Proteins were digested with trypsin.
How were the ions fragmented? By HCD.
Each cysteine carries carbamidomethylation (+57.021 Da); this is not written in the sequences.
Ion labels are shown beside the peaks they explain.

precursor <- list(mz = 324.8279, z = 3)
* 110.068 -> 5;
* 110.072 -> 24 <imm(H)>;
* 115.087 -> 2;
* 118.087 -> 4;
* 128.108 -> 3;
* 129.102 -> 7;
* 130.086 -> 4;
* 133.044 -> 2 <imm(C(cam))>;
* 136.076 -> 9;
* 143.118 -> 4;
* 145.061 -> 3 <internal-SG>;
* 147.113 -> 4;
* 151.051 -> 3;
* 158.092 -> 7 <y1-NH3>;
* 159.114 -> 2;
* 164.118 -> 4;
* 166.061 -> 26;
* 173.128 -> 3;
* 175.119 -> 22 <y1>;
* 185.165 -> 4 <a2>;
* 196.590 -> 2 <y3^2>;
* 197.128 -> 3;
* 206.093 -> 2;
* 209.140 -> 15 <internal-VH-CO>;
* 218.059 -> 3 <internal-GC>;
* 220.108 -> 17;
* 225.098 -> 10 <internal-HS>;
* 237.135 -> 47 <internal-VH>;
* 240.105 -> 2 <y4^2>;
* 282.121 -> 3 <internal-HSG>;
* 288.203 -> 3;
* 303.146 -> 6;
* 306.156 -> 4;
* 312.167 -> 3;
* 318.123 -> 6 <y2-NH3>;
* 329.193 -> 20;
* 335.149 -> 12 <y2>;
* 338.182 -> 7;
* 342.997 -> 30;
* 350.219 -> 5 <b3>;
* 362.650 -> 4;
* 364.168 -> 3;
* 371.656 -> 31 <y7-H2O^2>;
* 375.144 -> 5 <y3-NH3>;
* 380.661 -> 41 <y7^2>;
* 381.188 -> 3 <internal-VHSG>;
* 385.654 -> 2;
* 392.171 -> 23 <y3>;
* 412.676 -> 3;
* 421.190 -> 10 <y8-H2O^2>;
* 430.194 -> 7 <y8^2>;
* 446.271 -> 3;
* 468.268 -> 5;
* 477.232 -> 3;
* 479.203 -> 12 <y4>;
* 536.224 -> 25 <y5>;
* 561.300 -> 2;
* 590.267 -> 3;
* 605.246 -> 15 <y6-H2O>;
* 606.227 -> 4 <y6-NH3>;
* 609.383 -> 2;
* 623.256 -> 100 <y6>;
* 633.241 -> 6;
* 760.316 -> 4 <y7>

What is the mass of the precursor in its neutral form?
That works out to 971.462 Da: (m/z − 1.00728) × 3.

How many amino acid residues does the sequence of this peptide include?
9 residues in total.

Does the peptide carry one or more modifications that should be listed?
None to report.

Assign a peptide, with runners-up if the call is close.
LVHSGSGCR 0.99